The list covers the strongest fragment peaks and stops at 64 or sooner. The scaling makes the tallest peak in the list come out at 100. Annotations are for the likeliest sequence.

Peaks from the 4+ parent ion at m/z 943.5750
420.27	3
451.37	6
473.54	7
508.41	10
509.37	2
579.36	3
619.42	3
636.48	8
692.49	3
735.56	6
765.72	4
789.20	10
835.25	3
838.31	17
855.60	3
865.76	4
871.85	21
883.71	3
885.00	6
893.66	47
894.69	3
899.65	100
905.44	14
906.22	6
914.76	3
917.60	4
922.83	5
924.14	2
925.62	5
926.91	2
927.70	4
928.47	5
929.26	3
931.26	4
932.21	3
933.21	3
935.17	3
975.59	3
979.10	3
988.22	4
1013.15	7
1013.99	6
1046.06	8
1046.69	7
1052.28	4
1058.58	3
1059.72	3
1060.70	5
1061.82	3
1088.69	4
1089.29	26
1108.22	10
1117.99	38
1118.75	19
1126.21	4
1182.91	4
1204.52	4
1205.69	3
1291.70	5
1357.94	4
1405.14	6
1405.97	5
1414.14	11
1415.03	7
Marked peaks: 451.37 [y1] | 508.41 [y2] | 509.37 [y2 M+1] | 636.48 [y3] | 735.56 [y4] | 789.20 [b13+++] | 838.31 [b14+++] | 865.76 [b2] | 871.85 [b15+++] | 899.65 [b16-H2O+++ or b16-NH3+++] | 905.44 [b16+++] | 927.70 [y6-H2O] | 1046.06 [b20+++] | 1052.28 [y17++] | 1126.21 [b12++] | 1182.91 [b13++] | 1414.14 [b17++]
Interpretation: [+304.2071]-K[+304.2071]QEIEK[+304.2071]PVAVSELFTTLPIVQGK[+304.2071] (confidence 0.99)
Modified residues: a TMTpro tag on the N-terminus, a TMTpro tag on K1, a TMTpro tag on K6 and a TMTpro tag on K23; Theoretical neutral mass: 3770.2704 Da; Mass error: +0.1 ppm; Intensity explained: 43%; Backbone bonds with an ion: 12 of 22; From protein: Ribonuclease P protein subunit p30 (RPP30, P78346); Location: 45-67; Taxon: Homo sapiens; Neutral mass: 3770.271 Da; Residues whose order the peaks leave open: K1-Q2, E3-K6, P7-E12, P18-I19

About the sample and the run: The sample is from Homo sapiens. HEK293T cells were subjected to Torin1 treatment or withdrawal of single amino acids, and newly synthesized proteins were labelled with azidohomoalanine, enriched on streptavidin and quantified by TMTpro 16plex. Conditions of this sample: strain: HEK293T; material: cultured cells; extract: AHA-labelled newly synthesized proteins, streptavidin enrichment. The protein sample was treated with trypsin for digestion. For these measurements the instrument was Orbitrap Fusion Lumos and fragmentation was done by CID. Fragment m/z values are accurate only to about 0.5.